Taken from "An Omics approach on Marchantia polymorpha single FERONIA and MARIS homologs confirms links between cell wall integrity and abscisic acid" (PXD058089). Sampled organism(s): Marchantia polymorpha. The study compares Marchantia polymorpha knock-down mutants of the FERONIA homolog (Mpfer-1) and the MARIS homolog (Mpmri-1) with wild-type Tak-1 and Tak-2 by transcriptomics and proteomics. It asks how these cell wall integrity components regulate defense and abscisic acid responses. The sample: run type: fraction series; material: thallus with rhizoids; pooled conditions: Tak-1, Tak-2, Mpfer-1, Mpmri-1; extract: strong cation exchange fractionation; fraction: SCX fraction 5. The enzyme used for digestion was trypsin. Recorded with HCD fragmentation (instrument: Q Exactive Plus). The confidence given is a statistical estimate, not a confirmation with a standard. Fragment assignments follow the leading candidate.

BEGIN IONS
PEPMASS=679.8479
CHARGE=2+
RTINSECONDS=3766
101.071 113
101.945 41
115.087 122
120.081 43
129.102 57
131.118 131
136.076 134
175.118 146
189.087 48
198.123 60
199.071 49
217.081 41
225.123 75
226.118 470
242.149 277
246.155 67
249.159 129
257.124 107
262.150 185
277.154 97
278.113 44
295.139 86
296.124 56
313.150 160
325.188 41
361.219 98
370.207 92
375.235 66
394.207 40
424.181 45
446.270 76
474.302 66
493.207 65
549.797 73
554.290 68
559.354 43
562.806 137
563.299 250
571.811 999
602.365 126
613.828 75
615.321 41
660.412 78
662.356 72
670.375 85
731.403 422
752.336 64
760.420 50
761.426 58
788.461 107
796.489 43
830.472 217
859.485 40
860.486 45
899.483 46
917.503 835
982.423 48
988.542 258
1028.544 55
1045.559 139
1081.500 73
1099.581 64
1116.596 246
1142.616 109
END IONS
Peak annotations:
ion	m/z
y1 +R	175.118
y2 +S	262.150
y3 +V	361.219
y4 +L	474.302
y5 +Q	602.365
y6 +E	731.403
y7 +V	830.472
y8 +S	917.503
y9 +Q	1045.559
y10 +P	1142.616
y10^2	571.811
y11^2 +S	615.321
b2 +ES	217.081
y10-18^2	562.806
y10-17^2	563.299
b2-18	199.071
b3-18	296.124
b4-18	424.181
a2	189.087
internal-PQ-28	198.123
internal-PQ	226.118
internal-QL	242.149
internal-SPQ-18	295.139
internal-SPQ	313.150
imm. Q	101.071
Possible sequences:
  ESPQSVEQLVSR, probability 99%
Modifications: none; Monoisotopic mass: 1357.6838 Da; Mass error: -1.8 ppm; Matched intensity: 62%; Observed mass: 1357.681 Da